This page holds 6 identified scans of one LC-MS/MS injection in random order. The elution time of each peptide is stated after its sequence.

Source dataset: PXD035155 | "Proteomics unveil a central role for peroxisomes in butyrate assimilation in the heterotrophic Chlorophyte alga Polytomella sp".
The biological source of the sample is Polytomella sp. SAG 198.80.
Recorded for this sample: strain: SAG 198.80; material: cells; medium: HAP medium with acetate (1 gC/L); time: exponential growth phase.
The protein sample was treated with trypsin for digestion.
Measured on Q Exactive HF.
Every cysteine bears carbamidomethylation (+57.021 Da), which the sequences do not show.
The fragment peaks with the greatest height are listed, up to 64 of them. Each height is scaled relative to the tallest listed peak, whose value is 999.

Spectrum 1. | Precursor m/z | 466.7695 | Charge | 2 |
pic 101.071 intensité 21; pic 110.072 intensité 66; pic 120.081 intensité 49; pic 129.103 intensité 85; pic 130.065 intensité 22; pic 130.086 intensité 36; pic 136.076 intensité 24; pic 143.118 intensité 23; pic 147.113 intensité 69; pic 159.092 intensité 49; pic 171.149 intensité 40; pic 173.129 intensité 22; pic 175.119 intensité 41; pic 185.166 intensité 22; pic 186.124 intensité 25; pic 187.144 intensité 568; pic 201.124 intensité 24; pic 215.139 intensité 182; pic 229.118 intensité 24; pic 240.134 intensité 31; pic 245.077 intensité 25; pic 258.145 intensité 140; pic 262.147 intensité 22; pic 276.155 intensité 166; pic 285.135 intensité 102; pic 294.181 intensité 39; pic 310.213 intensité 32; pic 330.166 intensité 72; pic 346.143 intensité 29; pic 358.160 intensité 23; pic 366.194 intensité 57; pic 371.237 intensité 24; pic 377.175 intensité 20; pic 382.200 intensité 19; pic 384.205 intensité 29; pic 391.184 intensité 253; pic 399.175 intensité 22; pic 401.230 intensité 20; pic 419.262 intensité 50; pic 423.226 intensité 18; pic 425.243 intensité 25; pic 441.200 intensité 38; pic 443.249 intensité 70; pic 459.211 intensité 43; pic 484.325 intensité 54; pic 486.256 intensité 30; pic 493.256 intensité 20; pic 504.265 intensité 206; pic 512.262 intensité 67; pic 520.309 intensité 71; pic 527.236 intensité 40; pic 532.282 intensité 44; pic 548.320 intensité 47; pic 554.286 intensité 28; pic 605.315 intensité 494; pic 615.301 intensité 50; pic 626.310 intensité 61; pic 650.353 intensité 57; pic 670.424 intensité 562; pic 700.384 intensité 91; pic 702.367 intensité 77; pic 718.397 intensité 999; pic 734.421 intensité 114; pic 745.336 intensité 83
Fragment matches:
- y6, 718.397
- a2, 187.144
- y5, 605.315
- y3, 391.184
- y4, 504.265
- b2, 215.139
- y2, 276.155
- y2-H2O, 258.145
- y6-H2O, 700.384
- y1-H2O, 129.103
- internal TLD, 330.166
- internal LTLD, 443.249
- y1, 147.113
- internal TLDE, 459.211
- y1-NH3, 130.086
- b3-H2O, 310.213
- y4-H2O, 486.256
- internal DE, 245.077
- internal LD-CO, 201.124
- internal LD, 229.118
- internal LDE, 358.160
Plausible peptides:
1) TLLTLDEK, 0.99
Retention time: 22.6 min

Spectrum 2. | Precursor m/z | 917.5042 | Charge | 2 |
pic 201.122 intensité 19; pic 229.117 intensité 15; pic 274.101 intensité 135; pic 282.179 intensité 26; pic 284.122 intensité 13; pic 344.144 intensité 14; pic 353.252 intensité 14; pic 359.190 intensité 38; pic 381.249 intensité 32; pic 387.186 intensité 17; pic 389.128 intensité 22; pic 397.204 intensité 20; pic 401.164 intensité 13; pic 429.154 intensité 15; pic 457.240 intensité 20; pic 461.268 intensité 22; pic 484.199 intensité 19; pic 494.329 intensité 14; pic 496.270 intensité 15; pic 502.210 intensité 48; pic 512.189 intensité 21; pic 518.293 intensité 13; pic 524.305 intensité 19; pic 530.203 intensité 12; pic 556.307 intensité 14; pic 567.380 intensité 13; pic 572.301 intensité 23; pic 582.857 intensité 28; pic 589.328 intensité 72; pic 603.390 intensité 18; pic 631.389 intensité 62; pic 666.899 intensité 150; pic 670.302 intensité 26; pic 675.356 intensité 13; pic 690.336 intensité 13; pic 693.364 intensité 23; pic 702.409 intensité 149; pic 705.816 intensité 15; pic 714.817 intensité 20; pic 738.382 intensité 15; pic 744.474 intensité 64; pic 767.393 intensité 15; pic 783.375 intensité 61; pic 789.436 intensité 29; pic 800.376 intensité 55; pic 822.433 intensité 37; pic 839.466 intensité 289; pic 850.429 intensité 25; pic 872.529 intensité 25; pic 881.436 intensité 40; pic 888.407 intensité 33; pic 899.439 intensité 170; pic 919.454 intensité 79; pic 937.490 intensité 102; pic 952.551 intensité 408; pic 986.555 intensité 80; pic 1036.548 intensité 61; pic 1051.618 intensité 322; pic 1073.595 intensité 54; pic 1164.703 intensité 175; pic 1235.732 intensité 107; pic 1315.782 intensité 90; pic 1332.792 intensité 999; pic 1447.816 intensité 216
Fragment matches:
- y12, 1332.792
- y8, 952.551
- y9, 1051.618
- y7, 839.466
- y13, 1447.816
- y10, 1164.703
- y12 2+, 666.899
- y6, 702.409
- b3, 274.101
- y11, 1235.732
- y5, 589.328
- internal PALVLH, 631.389
- b8, 783.375
- b5, 502.210
- a4, 359.190
- y7-NH3, 822.433
- internal PALV, 381.249
- y10 2+, 582.857
- internal PAL, 282.179
- b7, 670.302
- y5-NH3, 572.301
- y4, 461.268
- internal IDPA, 397.204
- internal SL, 201.122
- b5-H2O, 484.199
- b4, 387.186
- internal DI, 229.117
- internal PALVL, 494.329
- internal DID, 344.144
- internal DPA, 284.122
- internal GDID, 401.164
Plausible peptides:
1) TGDIDPALVLHLQNSLK, 0.99
Retention time: 42.5 min

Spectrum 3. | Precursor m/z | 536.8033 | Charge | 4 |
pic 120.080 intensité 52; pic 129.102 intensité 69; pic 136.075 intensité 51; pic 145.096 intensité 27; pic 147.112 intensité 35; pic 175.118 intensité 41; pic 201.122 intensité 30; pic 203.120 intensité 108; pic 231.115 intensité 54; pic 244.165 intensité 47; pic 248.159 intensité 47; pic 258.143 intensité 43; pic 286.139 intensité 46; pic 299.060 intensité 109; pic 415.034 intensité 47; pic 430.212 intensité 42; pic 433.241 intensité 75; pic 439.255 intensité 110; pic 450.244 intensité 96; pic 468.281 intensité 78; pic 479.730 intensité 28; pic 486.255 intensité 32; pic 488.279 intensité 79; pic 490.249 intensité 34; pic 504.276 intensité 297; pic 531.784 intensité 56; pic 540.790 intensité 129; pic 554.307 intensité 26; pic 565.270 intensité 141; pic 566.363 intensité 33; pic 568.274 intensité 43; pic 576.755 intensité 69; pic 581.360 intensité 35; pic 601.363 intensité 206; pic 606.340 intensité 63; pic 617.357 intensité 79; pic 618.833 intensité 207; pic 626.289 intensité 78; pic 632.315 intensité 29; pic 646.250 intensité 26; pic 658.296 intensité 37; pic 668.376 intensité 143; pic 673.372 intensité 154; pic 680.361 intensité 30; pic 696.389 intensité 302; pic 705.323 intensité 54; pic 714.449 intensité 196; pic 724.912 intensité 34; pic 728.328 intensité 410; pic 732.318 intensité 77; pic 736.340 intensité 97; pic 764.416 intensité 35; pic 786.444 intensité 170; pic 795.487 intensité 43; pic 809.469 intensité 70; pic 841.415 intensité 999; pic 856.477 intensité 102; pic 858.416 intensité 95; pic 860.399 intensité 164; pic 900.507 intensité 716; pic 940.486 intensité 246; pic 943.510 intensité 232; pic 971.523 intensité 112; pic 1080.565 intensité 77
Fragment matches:
- b6, 696.389
- y9, 943.510
- y12 2+, 618.833
- y13 2+, 668.376
- y10 2+, 540.790
- internal PLLD, 439.255
- y8, 856.477
- b4, 468.281
- y10, 1080.565
- b7, 809.469
- y1-H2O, 129.102
- y6, 606.340
- y10-H2O 2+, 531.784
- y2, 248.159
- b2, 258.143
- y1, 147.112
- b5, 581.360
- y14 2+, 724.912
Plausible peptides:
1) KEPLLDLVGVHSHLGSTITK, 0.99
Retention time: 30.3 min

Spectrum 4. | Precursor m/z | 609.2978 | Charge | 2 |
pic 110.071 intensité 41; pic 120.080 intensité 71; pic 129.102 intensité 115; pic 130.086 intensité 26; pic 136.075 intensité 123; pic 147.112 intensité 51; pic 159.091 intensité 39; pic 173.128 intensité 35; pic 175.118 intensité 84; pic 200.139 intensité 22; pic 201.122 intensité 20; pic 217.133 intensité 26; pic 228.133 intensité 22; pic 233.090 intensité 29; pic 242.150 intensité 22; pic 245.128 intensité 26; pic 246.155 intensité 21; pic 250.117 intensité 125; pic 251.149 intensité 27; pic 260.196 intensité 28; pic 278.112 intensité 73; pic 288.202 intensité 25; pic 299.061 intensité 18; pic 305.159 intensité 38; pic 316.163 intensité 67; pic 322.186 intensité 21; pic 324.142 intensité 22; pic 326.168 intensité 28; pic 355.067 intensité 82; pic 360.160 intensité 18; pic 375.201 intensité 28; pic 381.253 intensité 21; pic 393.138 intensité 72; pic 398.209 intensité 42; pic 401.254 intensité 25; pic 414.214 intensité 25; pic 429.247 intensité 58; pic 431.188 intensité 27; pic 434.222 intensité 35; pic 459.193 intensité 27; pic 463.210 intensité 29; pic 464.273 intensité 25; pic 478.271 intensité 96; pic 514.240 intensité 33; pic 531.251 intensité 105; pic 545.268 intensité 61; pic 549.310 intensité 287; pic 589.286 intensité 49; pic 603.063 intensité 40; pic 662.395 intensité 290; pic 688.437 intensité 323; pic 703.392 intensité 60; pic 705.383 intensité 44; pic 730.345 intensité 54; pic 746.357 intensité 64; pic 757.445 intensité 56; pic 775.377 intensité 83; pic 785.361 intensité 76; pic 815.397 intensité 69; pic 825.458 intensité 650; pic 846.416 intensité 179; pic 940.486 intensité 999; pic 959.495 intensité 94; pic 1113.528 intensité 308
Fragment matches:
- y8, 940.486
- y7, 825.458
- y6, 662.395
- y5, 549.310
- a2, 250.117
- imm(Y), 136.075
- y4, 478.271
- y1, 175.118
- b2, 278.112
- b3, 393.138
- imm(F), 120.080
- y2-NH3, 305.159
- internal AGVF, 375.201
- internal LAG, 242.150
- internal AGV, 228.133
- y2, 322.186
Plausible peptides:
1) NYDYLAGVFR, 0.99
Probably co-isolated: KTWDPFAIIK (2+, m/z 609.85): y1 147.112, y2 260.196, b4 531.251, y6 688.437, b6 775.377, b8 959.495
Retention time: 41.6 min

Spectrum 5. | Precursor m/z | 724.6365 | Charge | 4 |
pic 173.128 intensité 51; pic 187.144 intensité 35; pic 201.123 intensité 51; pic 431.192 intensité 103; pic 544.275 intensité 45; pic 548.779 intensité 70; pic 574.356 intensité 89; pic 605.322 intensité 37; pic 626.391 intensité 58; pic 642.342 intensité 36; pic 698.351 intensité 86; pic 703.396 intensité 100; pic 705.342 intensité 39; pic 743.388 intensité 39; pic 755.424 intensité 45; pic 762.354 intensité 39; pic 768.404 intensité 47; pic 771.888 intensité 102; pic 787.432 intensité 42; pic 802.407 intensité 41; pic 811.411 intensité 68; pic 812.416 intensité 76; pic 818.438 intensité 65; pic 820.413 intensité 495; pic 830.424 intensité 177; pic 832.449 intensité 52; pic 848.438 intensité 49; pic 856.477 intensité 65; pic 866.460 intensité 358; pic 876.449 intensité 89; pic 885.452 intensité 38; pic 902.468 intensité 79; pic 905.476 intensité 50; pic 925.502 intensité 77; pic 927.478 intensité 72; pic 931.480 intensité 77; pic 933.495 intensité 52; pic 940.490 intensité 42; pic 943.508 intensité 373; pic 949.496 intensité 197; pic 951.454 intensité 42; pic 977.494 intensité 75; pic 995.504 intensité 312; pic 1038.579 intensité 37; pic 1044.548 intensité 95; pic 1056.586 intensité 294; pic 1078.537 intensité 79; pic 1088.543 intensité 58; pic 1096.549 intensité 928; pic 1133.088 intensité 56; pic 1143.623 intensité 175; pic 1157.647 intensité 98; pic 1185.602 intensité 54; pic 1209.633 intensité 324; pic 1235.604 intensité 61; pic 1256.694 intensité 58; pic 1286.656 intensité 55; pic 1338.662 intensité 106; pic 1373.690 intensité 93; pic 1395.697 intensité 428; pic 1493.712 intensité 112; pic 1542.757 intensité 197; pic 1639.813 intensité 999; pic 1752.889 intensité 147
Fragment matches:
- y14, 1639.813
- y9, 1096.549
- y14 2+, 820.413
- y12, 1395.697
- y7, 866.460
- y10, 1209.633
- y8, 995.504
- y13, 1542.757
- b11, 1143.623
- y15, 1752.889
- y11, 1338.662
- internal PFGE, 431.192
- y13 2+, 771.888
- y6, 703.396
- y5, 574.356
- y12 2+, 698.351
- y9-H2O, 1078.537
- y8-H2O, 977.494
- y9 2+, 548.779
- y14-H2O 2+, 811.411
- b12, 1256.694
- b20-NH3 2+, 1088.543
- y20 2+, 1133.088
- y16 2+, 933.495
- a2, 173.128
- b2, 201.123
- y7-H2O, 848.438
- internal PFGEI, 544.275
- y10 2+, 605.322
Plausible peptides:
1) VTLSTEGVDKIIPFGEITEYEKEGLK, 0.99
Retention time: 49.0 min

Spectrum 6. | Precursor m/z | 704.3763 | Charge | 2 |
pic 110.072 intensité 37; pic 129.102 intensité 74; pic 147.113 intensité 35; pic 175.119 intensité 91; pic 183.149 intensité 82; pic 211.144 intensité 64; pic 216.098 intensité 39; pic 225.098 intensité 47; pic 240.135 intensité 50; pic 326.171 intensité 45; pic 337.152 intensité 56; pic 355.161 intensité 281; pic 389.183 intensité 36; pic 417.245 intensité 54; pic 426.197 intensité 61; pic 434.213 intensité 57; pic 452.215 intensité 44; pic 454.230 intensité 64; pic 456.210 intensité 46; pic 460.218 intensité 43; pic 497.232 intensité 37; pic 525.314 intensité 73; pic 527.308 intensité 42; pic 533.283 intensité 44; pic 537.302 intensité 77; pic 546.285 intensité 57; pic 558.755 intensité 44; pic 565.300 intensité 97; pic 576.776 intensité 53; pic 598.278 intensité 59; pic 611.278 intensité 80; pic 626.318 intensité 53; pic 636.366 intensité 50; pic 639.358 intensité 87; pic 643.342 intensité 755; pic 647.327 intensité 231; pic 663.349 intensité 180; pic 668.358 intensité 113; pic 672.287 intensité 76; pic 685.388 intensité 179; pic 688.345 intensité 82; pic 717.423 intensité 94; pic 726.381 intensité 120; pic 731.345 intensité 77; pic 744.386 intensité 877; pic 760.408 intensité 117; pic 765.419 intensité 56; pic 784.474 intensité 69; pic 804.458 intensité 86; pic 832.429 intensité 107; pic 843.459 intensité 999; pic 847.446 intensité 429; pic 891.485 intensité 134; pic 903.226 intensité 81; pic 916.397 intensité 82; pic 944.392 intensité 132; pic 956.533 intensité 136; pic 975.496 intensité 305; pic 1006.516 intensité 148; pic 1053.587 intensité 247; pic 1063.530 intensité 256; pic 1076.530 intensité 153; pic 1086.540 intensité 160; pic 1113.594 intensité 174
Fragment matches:
- y8, 843.459
- y7, 744.386
- y6, 643.342
- b3, 355.161
- y10, 1053.587
- y9, 956.533
- y7-H2O, 726.381
- b5, 565.300
- internal PI-CO, 183.149
- a5, 537.302
- y1-H2O, 129.102
- internal PI, 211.144
- internal PEQA, 426.197
- y5, 546.285
- b7, 765.419
- b3-H2O, 337.152
- y4, 417.245
- y6-NH3, 626.318
- b2, 240.135
- internal TPEQ, 456.210
- internal DPI, 326.171
- b4, 452.215
- y10 2+, 527.308
- y1, 147.113
Plausible peptides:
1) (pyro)-QKDPIVTPEQAAK, 0.99
Retention time: 14.9 min